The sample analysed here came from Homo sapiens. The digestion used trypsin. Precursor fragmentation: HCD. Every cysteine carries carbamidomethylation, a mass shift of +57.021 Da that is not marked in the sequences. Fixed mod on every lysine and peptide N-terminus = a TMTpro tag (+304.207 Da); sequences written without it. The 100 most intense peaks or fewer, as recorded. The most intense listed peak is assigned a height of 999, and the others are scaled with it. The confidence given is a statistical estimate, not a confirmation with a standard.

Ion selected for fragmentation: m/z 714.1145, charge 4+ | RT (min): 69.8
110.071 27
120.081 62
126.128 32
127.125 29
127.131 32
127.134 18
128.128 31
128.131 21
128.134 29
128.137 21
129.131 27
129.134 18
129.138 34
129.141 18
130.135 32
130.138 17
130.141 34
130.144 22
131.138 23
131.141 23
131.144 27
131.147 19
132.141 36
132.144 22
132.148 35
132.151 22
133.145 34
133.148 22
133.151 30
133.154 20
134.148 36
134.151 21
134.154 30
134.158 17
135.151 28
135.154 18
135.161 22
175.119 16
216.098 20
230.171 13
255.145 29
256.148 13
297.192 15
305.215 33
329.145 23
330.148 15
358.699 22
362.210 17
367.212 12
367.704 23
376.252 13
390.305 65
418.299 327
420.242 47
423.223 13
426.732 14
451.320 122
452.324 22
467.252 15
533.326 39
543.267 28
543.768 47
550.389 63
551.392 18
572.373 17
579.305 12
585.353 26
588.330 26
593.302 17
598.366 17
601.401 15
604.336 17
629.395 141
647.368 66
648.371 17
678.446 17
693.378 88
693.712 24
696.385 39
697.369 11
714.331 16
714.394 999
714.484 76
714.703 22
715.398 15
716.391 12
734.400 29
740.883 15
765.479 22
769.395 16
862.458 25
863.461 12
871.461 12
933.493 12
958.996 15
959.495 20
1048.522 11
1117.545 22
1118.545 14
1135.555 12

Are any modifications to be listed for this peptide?
None to report.

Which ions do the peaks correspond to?
Imm-F = 120.081, tag reporter = 126.128, tag reporter = 127.125, tag reporter = 127.131, tag reporter = 127.134, tag reporter = 128.128, tag reporter = 128.131, tag reporter = 128.134, tag reporter = 128.137, tag reporter = 129.131, tag reporter = 129.134, tag reporter = 129.138, tag reporter = 129.141, tag reporter = 130.135, tag reporter = 130.138, tag reporter = 130.141, tag reporter = 130.144, tag reporter = 131.138, tag reporter = 131.141, tag reporter = 131.144, tag reporter = 131.147, tag reporter = 132.141, tag reporter = 132.144, tag reporter = 132.148, tag reporter = 132.151, tag reporter = 133.145, tag reporter = 133.148, tag reporter = 133.151, tag reporter = 133.154, tag reporter = 134.148, tag reporter = 134.151, tag reporter = 134.154, tag reporter = 134.158, tag reporter = 135.151, tag reporter = 135.154, tag reporter = 135.161, whole tag = 305.215, b1 = 420.242, y1 = 451.320, y1 isotope = 452.324, b2 = 533.326, y2 = 550.389, y2 isotope = 551.392, b3 = 647.368, b3 isotope = 648.371, y3 = 678.446, b4-H2O = 716.391, b4 = 734.400, y4 = 765.479, b5 = 862.458, b5 isotope = 863.461, b6 = 933.493, b7 = 1048.522, b8-H2O = 1117.545, b8-H2O isotope = 1118.545, b8 = 1135.555

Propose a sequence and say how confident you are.
DLNSQADSLMTSSAFDTSQVK 0.99

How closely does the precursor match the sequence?
That is an error of -2.5 ppm, since the calculated m/z is 714.1163.